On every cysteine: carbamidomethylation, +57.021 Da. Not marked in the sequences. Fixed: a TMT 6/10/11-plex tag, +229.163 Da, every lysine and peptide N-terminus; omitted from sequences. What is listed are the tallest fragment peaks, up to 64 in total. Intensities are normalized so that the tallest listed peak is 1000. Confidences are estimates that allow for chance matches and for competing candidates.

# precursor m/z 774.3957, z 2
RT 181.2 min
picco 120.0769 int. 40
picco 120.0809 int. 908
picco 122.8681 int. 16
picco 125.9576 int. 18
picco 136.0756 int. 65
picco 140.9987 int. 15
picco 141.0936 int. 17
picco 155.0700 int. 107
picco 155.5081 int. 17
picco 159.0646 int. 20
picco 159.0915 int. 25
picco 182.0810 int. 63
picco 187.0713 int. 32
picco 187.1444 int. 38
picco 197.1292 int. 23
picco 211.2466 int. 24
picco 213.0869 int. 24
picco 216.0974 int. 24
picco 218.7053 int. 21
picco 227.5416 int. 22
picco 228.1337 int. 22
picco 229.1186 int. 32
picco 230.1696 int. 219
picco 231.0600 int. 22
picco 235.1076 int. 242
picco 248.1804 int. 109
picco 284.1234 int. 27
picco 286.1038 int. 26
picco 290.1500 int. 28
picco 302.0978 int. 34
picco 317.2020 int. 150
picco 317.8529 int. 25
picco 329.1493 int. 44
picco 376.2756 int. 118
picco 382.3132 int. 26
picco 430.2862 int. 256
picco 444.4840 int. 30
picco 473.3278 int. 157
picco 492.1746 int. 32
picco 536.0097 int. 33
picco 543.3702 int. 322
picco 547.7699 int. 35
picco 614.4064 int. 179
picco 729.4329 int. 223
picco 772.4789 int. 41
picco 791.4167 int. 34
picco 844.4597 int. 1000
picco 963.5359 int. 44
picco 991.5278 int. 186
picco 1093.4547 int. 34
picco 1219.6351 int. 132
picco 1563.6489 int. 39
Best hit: SILADDFLDFY - 0.99
Modifications: only the fixed ones; Chemical formula: C71[13C]4H107N12[15N]O22; Matched intensity: 72%; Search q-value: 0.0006; Measured neutral mass: 1546.777 Da; Peptide ends: one end was not made by the enzyme
Ion assignments:
y1: 182.0810
y2: 329.1493
b1: 317.2020
b2: 430.2862
b3: 543.3702
b4: 614.4064
b5: 729.4329
b6: 844.4597
b7: 991.5278
b9: 1219.6351
a7: 963.5359
int AD: 187.0713
int LD: 229.1186
int DD: 231.0600
int ADD: 302.0978
imm F: 120.0809
imm Y: 136.0756
whole tag: 230.1696

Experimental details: The specimen is from Homo sapiens. Conditions of this sample: material: lung tissue; clinical group: never-smoker lung adenocarcinoma without EGFR or ALK alteration; extract: tryptic peptides, high-pH reversed-phase fraction, global proteome; fraction: 16. Proteins were proteolysed with trypsin. Spectra were acquired by HCD fragmentation; the instrument was Q Exactive.